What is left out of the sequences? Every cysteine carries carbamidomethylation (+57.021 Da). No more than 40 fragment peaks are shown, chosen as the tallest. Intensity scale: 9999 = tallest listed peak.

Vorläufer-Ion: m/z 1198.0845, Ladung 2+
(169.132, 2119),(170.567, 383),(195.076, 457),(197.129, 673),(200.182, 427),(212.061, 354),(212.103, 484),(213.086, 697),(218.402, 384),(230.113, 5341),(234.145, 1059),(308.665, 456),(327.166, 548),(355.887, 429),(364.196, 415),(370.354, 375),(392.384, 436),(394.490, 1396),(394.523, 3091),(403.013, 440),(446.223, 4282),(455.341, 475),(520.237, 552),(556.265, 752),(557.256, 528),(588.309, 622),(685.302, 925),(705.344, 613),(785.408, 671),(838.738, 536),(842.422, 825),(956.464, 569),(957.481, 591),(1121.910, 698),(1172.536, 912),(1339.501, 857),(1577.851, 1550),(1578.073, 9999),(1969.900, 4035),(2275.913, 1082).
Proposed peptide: TQPVPDLTEEITDNGPIEPDSK [0.90]
Mods: none
Molecular formula: C102H163N25O41
Calculated mass: 2394.1438 Da
Mass error: +4.4 ppm
Matched intensity: 41%
Backbone bonds with an ion: 9 of 21
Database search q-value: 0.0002
Protein match: Glycylpeptide N-tetradecanoyltransferase (A0A3Q0KKD2)
Organism: Schistosoma mansoni
Measured neutral mass: 2394.154 Da
Residues the ladder does not order: T1-Q2, P5-I11, T12-D13, P16-E18, P19-D20, S21-K22
Assignments: y2 +SK = 234.145 | y4 +PD = 446.223 | y7 +PIE = 785.408 | y8 +G = 842.422 | y9 +N = 956.464 | y11 +TD = 1172.536 | y18 = 1969.900 | b2 +TQ = 230.113 | b3 +P = 327.166 | y5-18 = 557.256 | b2-18 = 212.103 | b2-17 = 213.086 | PDLTEE internal = 685.302

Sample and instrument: The sample analysed here came from Schistosoma mansoni. Recorded for this sample: material: esophageal fragment of adult worm; time: adult, 45 days after mouse infection. Proteolysis: trypsin. These spectra were measured on Q Exactive HF.